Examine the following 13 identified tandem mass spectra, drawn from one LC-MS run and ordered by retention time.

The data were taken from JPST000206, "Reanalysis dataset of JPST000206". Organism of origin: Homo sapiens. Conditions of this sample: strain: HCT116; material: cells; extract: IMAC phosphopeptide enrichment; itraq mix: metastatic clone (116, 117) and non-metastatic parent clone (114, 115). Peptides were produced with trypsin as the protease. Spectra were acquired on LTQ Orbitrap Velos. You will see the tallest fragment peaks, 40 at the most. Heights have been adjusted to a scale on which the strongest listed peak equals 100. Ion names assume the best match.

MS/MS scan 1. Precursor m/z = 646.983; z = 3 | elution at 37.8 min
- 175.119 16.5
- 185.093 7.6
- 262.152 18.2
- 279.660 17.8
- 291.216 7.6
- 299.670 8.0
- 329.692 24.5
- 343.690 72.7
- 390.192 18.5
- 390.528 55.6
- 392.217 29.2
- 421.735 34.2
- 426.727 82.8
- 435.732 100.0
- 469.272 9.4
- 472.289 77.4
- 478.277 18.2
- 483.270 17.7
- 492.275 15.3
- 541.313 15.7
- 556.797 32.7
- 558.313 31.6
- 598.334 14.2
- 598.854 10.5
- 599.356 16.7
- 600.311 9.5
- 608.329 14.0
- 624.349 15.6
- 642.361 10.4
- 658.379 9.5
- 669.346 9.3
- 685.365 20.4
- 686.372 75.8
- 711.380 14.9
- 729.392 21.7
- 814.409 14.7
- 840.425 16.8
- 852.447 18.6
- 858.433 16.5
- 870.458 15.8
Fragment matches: {"175.12": "y(1)+ +R", "262.15": "y(2)+ +S", "472.29": "y(4)+ +PI", "558.31": "b(3)+ +(+144.10)-RQE", "279.66": "b(3)++", "686.37": "b(4)+ +Q", "343.69": "b(4)++", "392.22": "b(5)++ +P", "870.46": "b(6)+ +S", "435.73": "b(6)++", "492.28": "b(7)++ +I", "556.80": "b(8)++ +E", "600.31": "b(9)++ +S", "541.31": "y(5)-H3PO4+", "642.36": "y(6)-H3PO4+", "729.39": "y(7)-H3PO4+", "858.43": "y(8)-H3PO4+", "669.35": "b(4)-NH3+", "852.45": "b(6)-H2O+", "426.73": "b(6)-H2O++", "483.27": "b(7)-H2O++", "658.38": "a(4)+", "185.09": "internal PS"}
Candidate: (+144.10)-RQEQPSIESTS(+79.97)PISR
Estimated confidence: strong
Species: Homo sapiens | Residues whose order the peaks leave open: R1-E3, T10-S11, P12-I13

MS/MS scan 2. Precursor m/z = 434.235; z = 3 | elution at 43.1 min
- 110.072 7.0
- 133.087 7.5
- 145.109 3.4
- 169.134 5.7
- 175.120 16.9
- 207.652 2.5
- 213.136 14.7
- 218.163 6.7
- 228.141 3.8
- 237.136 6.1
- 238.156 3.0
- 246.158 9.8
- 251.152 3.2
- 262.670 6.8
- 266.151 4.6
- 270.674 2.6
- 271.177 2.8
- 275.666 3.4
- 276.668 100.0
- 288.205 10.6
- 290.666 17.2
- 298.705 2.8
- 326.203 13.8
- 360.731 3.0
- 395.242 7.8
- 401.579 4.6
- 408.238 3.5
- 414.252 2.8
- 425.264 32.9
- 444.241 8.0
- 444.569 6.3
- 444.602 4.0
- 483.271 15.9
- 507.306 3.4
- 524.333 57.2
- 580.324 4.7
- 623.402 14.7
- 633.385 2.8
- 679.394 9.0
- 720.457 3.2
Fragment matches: {"175.12": "y(1)+ +R", "288.21": "y(2)+ +I", "425.26": "y(3)+ +H", "213.14": "y(3)++", "524.33": "y(4)+ +V", "262.67": "y(4)++", "623.40": "y(5)+ +V", "720.46": "y(6)+ +P", "360.73": "y(6)++", "246.16": "b(1)+ +(+144.10)-T", "414.25": "b(3)+ +PA", "271.18": "y(2)-NH3+", "408.24": "y(3)-NH3+", "507.31": "y(4)-NH3+", "395.24": "y(7)-H3PO4++", "483.27": "b(4)-H3PO4+", "580.32": "b(5)-H3PO4+", "679.39": "b(6)-H3PO4+", "218.16": "a(1)+", "401.58": "parent-H3PO4+++", "237.14": "internal VH", "251.15": "internal HI", "110.07": "imm H", "145.11": "intact tag"}
Candidate: (+144.10)-TPAS(+79.97)PVVHIR
Estimated confidence: very strong
Species: Homo sapiens | Residues whose order the peaks leave open: P2-A3

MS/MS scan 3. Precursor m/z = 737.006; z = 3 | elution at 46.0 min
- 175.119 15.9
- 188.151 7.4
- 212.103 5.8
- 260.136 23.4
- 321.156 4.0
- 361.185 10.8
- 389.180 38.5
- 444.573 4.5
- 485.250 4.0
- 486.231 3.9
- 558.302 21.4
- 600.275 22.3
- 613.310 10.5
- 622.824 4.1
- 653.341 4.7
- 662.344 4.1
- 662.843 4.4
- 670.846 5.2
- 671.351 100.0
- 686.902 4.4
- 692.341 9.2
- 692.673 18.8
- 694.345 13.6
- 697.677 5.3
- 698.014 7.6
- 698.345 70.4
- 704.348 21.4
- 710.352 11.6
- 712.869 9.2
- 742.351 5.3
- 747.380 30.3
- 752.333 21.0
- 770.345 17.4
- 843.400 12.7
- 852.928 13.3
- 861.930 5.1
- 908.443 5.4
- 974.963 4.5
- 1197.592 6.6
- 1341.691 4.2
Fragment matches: {"175.12": "y(1)+ +R", "485.25": "y(3)+ +FY", "613.31": "y(4)+ +Q", "742.35": "y(5)+ +E", "843.40": "y(6)+ +T", "558.30": "y(7)++ +K(+144.10)", "622.82": "y(8)++ +E", "1341.69": "y(9)+ +P", "671.35": "y(9)++", "260.14": "b(1)+ +(+144.10)-D", "389.18": "b(2)+ +E", "486.23": "b(3)+ +P", "600.28": "b(4)+ +N", "321.16": "y(2)-NH3+", "662.34": "y(9)-H2O++", "662.84": "y(9)-NH3++", "712.87": "y(10)-H3PO4++", "861.93": "y(13)-H3PO4++", "770.35": "b(6)-H3PO4+", "361.19": "a(2)+", "704.35": "parent-H3PO4+++", "212.10": "internal PN"}
Candidate: (+144.10)-DEPNST(+79.97)PEK(+144.10)TEQFYR
Estimated confidence: strong
Species: Homo sapiens | Residues whose order the peaks leave open: S5-T6, F13-Y14

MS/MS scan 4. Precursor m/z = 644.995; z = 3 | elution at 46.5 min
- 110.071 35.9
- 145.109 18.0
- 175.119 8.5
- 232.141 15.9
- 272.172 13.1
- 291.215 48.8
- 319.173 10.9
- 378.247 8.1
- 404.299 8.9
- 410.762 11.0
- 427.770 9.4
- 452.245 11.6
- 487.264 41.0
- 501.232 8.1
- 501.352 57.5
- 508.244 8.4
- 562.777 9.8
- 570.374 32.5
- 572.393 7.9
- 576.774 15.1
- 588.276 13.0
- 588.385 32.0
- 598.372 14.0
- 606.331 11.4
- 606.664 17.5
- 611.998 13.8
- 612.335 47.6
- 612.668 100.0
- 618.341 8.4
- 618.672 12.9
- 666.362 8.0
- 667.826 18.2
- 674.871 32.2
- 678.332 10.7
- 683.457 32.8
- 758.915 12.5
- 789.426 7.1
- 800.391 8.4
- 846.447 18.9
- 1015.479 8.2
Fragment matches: {"291.22": "y(1)+ +K(+144.10)", "404.30": "y(2)+ +L", "501.35": "y(3)+ +P", "232.14": "b(1)+ +(+144.10)-S", "319.17": "b(2)+ +S", "487.26": "b(4)+ +PA", "800.39": "b(7)+ +PSE", "1015.48": "b(9)+ +NT", "576.77": "b(10)++ +H", "570.37": "y(4)-H3PO4+", "683.46": "y(5)-H3PO4+", "410.76": "y(6)-H3PO4++", "674.87": "y(11)-H3PO4++", "758.92": "y(13)-H3PO4++", "667.83": "b(12)-H3PO4++", "612.34": "parent-H3PO4+++", "110.07": "imm H", "145.11": "intact tag", "612.67": "parent-H3PO4+++ isotope"}
Candidate: (+144.10)-SSPAPSENTHIS(+79.97)PLK(+144.10)
Estimated confidence: very strong
Species: Homo sapiens | Residues whose order the peaks leave open: P3-A4, P5-E7, N8-T9, I11-S12

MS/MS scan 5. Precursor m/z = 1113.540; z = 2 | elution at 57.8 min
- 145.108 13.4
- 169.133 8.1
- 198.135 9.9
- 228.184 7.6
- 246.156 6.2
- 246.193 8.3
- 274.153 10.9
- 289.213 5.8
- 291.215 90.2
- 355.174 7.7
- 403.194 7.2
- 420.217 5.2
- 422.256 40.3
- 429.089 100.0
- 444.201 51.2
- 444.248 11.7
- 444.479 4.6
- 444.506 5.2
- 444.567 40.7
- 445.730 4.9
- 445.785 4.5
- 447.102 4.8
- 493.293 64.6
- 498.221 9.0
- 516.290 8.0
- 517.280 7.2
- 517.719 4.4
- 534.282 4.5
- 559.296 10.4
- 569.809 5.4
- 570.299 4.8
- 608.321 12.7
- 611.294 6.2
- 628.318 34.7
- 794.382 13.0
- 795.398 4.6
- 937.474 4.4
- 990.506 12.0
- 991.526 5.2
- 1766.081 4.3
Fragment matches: {"291.22": "y(1)+ +K(+144.10)", "422.26": "y(2)+ +M", "493.29": "y(3)+ +A", "608.32": "y(4)+ +D", "794.38": "y(6)+ +GE", "990.51": "y(8)+ +PV", "274.15": "b(1)+ +(+144.10)-E", "403.19": "b(2)+ +E", "559.30": "b(3)+ +R", "628.32": "b(4)-H3PO4+", "534.28": "b(8)-H3PO4++", "569.81": "b(9)-H3PO4++", "246.16": "a(1)+", "498.22": "internal PVGED", "145.11": "intact tag", "795.40": "y(6)+ isotope"}
Candidate: (+144.10)-EERS(+79.97)PQTLAPVGEDAMK(+144.10)
Estimated confidence: strong
Also possible: (+144.10)-EERSPQT(+79.97)LAPVGEDAMK(+144.10) (very weak)
Species: Homo sapiens | Residues whose order the peaks leave open: S4-A9, P10-V11, G12-E13

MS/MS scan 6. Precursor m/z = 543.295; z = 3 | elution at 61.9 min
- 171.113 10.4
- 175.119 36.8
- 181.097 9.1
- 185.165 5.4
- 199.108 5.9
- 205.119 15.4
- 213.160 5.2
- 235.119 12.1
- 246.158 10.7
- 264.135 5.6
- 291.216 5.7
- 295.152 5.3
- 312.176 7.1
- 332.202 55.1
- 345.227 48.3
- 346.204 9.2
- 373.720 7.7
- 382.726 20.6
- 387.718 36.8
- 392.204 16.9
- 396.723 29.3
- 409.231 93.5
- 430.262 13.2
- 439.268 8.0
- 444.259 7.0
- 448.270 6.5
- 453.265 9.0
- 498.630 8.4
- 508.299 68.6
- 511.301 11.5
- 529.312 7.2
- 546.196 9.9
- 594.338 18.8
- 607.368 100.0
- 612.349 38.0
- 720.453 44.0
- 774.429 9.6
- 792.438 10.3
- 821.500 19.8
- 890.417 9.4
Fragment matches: {"175.12": "y(1)+ +R", "312.18": "y(2)+ +H", "409.23": "y(3)+ +P", "205.12": "y(3)++", "508.30": "y(4)+ +V", "607.37": "y(5)+ +V", "720.45": "y(6)+ +L", "821.50": "y(7)+ +T", "246.16": "b(1)+ +(+144.10)-T", "345.23": "b(2)+ +V", "529.31": "b(4)+ +PS", "295.15": "y(2)-NH3+", "392.20": "y(3)-NH3+", "511.30": "b(4)-H2O+", "612.35": "b(5)-H3PO4+", "890.42": "b(7)-H2O+", "171.11": "internal PT-CO", "181.10": "internal PT-H2O", "185.17": "internal LV-CO", "199.11": "internal PT", "213.16": "internal LV", "235.12": "internal PH"}
Candidate: (+144.10)-TVPST(+79.97)PTLVVPHR
Estimated confidence: strong
Species: Homo sapiens | Residues whose order the peaks leave open: P3-S4, T5-P6

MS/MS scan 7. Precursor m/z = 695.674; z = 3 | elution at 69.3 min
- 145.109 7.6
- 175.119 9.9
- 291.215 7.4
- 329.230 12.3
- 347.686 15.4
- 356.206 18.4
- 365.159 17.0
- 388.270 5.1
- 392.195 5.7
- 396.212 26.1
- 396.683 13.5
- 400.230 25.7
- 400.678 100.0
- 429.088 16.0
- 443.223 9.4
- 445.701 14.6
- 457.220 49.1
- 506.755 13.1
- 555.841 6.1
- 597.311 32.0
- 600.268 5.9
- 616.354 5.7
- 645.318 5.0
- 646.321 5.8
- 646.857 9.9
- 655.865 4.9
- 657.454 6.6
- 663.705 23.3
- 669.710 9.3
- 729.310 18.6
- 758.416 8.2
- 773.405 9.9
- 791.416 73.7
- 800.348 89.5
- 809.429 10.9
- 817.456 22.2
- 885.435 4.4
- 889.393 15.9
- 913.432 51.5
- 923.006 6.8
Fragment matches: {"175.12": "y(1)+ +R", "400.23": "y(3)+ +PQ", "889.39": "y(8)+", "600.27": "b(4)+", "729.31": "b(5)+ +E", "365.16": "b(5)++", "800.35": "b(6)+ +A", "400.68": "b(6)++", "913.43": "b(7)+ +L", "457.22": "b(7)++", "506.76": "b(8)++ +V", "597.31": "y(6)-H3PO4+", "347.69": "y(7)-H3PO4++", "791.42": "y(8)-H3PO4+", "396.21": "y(8)-H3PO4++", "885.44": "a(7)+", "145.11": "intact tag"}
Candidate: (+144.10)-HSC(+57.02)AEALVALPPGAS(+79.97)PQR
Estimated confidence: very strong
Species: Homo sapiens | Residues whose order the peaks leave open: H1-A4, A9-L10, P11-S15, P16-Q17

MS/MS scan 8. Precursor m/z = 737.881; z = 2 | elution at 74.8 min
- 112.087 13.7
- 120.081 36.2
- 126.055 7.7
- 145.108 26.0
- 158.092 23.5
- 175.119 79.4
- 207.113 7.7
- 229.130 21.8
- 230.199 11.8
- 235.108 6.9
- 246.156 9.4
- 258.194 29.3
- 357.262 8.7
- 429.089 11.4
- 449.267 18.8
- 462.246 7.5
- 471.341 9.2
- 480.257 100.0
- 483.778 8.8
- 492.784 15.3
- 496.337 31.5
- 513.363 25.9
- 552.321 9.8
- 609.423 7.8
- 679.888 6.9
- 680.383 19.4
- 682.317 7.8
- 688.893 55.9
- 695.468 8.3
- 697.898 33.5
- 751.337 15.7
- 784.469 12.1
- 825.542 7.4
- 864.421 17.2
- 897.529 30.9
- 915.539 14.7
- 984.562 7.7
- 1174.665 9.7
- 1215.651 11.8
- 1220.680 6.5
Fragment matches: {"175.12": "y(1)+ +R", "246.16": "y(2)+ +A", "480.26": "y(4)+ +SF", "682.32": "y(6)+ +SD", "258.19": "b(1)+ +(+144.10)-L", "357.26": "b(2)+ +V", "513.36": "b(3)+ +R", "158.09": "y(1)-NH3+", "229.13": "y(2)-NH3+", "462.25": "y(4)-H2O+", "751.34": "y(7)-H3PO4+", "864.42": "y(8)-H3PO4+", "496.34": "b(3)-NH3+", "609.42": "b(4)-NH3+", "695.47": "b(5)-H3PO4+", "897.53": "b(7)-H3PO4+", "449.27": "b(7)-H3PO4++", "984.56": "b(8)-H3PO4+", "492.78": "b(8)-H3PO4++", "230.20": "a(1)+", "688.89": "parent-H3PO4++", "207.11": "internal SF-CO", "235.11": "internal SF", "112.09": "imm R-NH3", "120.08": "imm F", "145.11": "intact tag"}
Candidate: (+144.10)-LVRLS(+79.97)SDSFAR
Estimated confidence: strong
Also possible: (+144.10)-LVRLSS(+79.97)DSFAR (very weak)
Species: Homo sapiens | Residues whose order the peaks leave open: L4-S5, S6-D7, S8-F9

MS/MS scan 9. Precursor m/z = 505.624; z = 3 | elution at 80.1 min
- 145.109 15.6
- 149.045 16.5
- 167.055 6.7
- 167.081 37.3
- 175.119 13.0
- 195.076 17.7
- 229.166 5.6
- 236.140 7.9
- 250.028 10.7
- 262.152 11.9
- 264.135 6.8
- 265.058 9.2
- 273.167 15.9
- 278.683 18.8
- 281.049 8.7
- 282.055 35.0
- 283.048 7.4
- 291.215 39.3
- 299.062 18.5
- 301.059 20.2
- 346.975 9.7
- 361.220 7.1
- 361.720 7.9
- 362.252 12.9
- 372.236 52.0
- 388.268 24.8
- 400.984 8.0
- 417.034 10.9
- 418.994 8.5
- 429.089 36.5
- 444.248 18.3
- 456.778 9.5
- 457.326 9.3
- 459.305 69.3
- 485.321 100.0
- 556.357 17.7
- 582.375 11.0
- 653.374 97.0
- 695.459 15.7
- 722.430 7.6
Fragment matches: {"291.22": "y(1)+ +K(+144.10)", "362.25": "y(2)+ +A", "459.31": "y(3)+ +P", "556.36": "y(4)+ +P", "278.68": "y(4)++", "273.17": "b(1)+ +(+144.10)-Q", "372.24": "b(2)+ +V", "485.32": "b(3)+ +I", "582.38": "b(4)+ +P", "695.46": "b(5)+ +I", "722.43": "y(6)-H3PO4+", "361.72": "y(6)-H3PO4++", "457.33": "a(3)+", "265.06": "internal PS(+79.97)", "145.11": "intact tag"}
Candidate: (+144.10)-QVIPIPS(+79.97)PPAK(+144.10)
Estimated confidence: very strong
Species: Homo sapiens | Residues whose order the peaks leave open: P6-S7

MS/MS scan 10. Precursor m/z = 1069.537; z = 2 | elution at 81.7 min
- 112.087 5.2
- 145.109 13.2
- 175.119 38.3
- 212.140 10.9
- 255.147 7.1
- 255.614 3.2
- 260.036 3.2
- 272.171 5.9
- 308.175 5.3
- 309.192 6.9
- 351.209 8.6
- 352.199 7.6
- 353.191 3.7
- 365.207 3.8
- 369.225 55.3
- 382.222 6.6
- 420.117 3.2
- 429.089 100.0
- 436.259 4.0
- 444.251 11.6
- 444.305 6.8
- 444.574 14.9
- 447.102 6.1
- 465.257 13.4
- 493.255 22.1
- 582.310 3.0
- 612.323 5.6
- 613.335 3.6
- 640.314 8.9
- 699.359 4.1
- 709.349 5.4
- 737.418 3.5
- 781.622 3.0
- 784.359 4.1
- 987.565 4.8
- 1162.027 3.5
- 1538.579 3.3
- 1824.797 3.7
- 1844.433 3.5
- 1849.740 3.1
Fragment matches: {"175.12": "y(1)+ +R", "272.17": "y(2)+ +P", "369.23": "y(3)+ +P", "308.18": "b(1)+ +(+144.10)-Y", "365.21": "b(2)+ +G", "493.26": "b(3)+ +Q", "640.31": "b(4)+ +F", "784.36": "b(6)+ +SG", "255.15": "y(2)-NH3+", "351.21": "y(3)-H2O+", "352.20": "y(3)-NH3+", "612.32": "y(11)-H2O++", "709.35": "b(5)-H2O+", "465.26": "a(3)+", "112.09": "imm R-NH3", "145.11": "intact tag"}
Candidate: (+144.10)-YGQFSGLNPGGRPIT(+79.97)PPR
Estimated confidence: strong
Species: Homo sapiens | Residues whose order the peaks leave open: S5-G6, L7-T15

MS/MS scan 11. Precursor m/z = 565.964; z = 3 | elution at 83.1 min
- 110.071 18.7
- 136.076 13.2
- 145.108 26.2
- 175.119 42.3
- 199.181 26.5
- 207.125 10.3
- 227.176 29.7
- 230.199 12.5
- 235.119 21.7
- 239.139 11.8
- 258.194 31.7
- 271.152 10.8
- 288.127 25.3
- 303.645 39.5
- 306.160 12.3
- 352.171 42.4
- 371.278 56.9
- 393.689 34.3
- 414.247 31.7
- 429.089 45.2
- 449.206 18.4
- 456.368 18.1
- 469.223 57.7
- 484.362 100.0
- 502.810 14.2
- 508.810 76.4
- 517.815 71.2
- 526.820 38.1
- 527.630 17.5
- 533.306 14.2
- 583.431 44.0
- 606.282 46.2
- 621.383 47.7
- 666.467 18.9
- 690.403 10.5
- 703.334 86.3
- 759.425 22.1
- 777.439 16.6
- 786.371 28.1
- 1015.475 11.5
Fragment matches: {"175.12": "y(1)+ +R", "306.16": "y(2)+ +M", "469.22": "y(3)+ +Y", "606.28": "y(4)+ +H", "303.65": "y(4)++", "703.33": "y(5)+ +P", "352.17": "y(5)++", "258.19": "b(1)+ +(+144.10)-I", "371.28": "b(2)+ +L", "484.36": "b(3)+ +I", "583.43": "b(4)+ +V", "786.37": "y(6)-H3PO4+", "393.69": "y(6)-H3PO4++", "1015.48": "y(8)-H3PO4+", "666.47": "b(5)-H2O+", "230.20": "a(1)+", "456.37": "a(3)+", "533.31": "parent-H3PO4+++", "199.18": "internal LI-CO", "207.13": "internal PH-CO", "227.18": "internal LI", "235.12": "internal PH", "110.07": "imm H", "136.08": "imm Y", "145.11": "intact tag"}
Candidate: (+144.10)-ILIVTQT(+79.97)PHYMR
Estimated confidence: very strong
Species: Homo sapiens | Residues whose order the peaks leave open: T5-T7

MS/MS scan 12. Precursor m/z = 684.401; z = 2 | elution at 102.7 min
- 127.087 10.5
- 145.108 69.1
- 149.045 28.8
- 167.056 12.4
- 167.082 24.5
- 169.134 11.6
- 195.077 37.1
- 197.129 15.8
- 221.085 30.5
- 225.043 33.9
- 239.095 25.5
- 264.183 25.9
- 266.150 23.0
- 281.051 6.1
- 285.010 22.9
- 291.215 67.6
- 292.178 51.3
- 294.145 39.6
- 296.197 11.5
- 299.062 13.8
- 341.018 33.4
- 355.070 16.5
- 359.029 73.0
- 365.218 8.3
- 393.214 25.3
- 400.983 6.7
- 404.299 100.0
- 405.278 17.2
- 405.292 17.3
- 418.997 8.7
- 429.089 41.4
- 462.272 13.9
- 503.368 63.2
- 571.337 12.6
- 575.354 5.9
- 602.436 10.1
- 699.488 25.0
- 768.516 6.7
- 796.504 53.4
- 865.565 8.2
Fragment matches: {"291.22": "y(1)+ +K(+144.10)", "404.30": "y(2)+ +I", "503.37": "y(3)+ +V", "602.44": "y(4)+ +V", "699.49": "y(5)+ +P", "292.18": "b(1)+ +(+144.10)-F", "768.52": "y(6)-H3PO4+", "865.57": "y(7)-H3PO4+", "571.34": "b(4)-H3PO4+", "264.18": "a(1)+", "296.20": "internal PVV", "145.11": "intact tag"}
Candidate: (+144.10)-FLPS(+79.97)PVVIK(+144.10)
Estimated confidence: very strong
Species: Homo sapiens | Residues whose order the peaks leave open: L2-S4

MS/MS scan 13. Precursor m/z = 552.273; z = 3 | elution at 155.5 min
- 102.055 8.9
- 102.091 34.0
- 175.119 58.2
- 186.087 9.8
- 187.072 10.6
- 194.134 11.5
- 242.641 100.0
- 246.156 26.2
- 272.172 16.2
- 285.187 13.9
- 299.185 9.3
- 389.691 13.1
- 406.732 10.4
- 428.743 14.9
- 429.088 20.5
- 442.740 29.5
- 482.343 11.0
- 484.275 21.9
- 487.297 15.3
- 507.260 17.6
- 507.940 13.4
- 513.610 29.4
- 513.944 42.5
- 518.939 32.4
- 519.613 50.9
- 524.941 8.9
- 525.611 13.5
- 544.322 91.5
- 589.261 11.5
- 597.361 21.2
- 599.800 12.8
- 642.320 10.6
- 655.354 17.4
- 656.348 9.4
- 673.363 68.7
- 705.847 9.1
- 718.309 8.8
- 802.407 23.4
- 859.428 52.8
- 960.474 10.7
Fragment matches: {"175.12": "y(1)+ +R", "246.16": "y(2)+ +A", "487.30": "y(4)+ +QL", "544.32": "y(5)+ +G", "673.36": "y(6)+ +E", "802.41": "y(7)+ +E", "859.43": "y(8)+ +G", "960.47": "y(9)+ +T", "655.35": "y(6)-H2O+", "484.28": "b(3)-H3PO4+", "242.64": "b(3)-H3PO4++", "597.36": "b(4)-H3PO4+", "299.19": "b(4)-H3PO4++", "389.69": "b(5)-H2O++", "442.74": "b(7)-H3PO4++", "507.26": "b(8)-H3PO4++", "599.80": "b(10)-H3PO4++", "519.61": "parent-H3PO4+++", "186.09": "internal GQ", "187.07": "internal GE", "102.06": "imm E", "656.35": "y(6)-H2O+ isotope"}
Candidate: (+144.10)-RNS(+79.97)LTGEEGQLAR
Estimated confidence: very strong
Species: Homo sapiens | Residues whose order the peaks leave open: R1-L4, Q10-L11